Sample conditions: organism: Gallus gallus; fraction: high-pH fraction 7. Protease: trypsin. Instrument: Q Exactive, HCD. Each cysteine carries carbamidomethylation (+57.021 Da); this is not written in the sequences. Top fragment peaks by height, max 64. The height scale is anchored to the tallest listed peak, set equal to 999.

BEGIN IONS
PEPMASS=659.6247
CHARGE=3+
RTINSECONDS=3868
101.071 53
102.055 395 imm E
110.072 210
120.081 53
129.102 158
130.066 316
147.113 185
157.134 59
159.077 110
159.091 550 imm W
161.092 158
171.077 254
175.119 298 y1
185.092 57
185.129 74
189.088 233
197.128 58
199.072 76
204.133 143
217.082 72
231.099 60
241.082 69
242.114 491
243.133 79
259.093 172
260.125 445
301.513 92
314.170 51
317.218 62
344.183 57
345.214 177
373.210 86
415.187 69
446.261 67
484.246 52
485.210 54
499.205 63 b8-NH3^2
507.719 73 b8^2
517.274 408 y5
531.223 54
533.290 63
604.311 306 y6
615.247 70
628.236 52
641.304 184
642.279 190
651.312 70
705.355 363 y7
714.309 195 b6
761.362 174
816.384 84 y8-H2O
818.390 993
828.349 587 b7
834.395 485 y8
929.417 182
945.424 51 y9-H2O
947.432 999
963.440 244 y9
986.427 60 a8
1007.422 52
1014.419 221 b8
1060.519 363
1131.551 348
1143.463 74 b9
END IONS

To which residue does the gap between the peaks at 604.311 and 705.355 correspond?
With a residue mass of 101.048, threonine (T) matches the gap of 101.044.

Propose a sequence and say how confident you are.
- REEPSDNWEETSGAVDR 99%

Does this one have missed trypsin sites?
1 skipped, after R1.

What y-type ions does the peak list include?
y1, y5, y6, y7, y8 and y9.

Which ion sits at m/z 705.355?
The signal at m/z 705.355 is annotated y7: the last 7 residues (TSGAVDR), charge 1+.

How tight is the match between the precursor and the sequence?
The theoretical m/z is 659.6242, which gives an error of +0.8 ppm.